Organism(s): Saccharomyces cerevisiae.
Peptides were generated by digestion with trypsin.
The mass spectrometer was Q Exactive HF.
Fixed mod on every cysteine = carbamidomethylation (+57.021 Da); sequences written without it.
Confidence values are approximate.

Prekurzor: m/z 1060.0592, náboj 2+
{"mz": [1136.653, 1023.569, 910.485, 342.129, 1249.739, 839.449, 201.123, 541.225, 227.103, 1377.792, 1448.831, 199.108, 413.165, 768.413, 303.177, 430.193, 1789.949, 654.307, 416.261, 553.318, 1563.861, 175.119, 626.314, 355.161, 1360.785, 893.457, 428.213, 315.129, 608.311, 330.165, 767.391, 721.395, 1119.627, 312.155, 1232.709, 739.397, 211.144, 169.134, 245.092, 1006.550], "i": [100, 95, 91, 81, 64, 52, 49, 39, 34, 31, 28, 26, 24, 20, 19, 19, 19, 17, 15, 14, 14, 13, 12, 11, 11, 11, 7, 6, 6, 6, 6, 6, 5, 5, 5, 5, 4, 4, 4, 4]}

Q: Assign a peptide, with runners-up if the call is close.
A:
* DLTPEDAQLLLAANTHLGAR | confident

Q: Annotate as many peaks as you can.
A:
- 175.119: y_1
- 199.108: internal TP
- 201.123: a_2
- 227.103: internal PE
- 303.177: y_3
- 312.155: b_3-H2O
- 315.129: internal DAQ
- 330.165: b_3
- 342.129: internal PED
- 413.165: internal PEDA
- 416.261: y_4
- 428.213: internal DAQL
- 541.225: internal PEDAQ
- 553.318: y_5
- 654.307: internal PEDAQL
- 768.413: y_7
- 839.449: y_8
- 893.457: y_9-NH3
- 910.485: y_9
- 1006.550: y_10-NH3
- 1023.569: y_10
- 1119.627: y_11-NH3
- 1136.653: y_11
- 1232.709: y_12-NH3
- 1249.739: y_12
- 1377.792: y_13
- 1448.831: y_14
- 1563.861: y_15
- 1789.949: y_17

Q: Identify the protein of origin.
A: Small ribosomal subunit protein uS2B (RPS0B, P46654), residues 8 to 27; the same sequence is also encoded elsewhere (other genes: 1).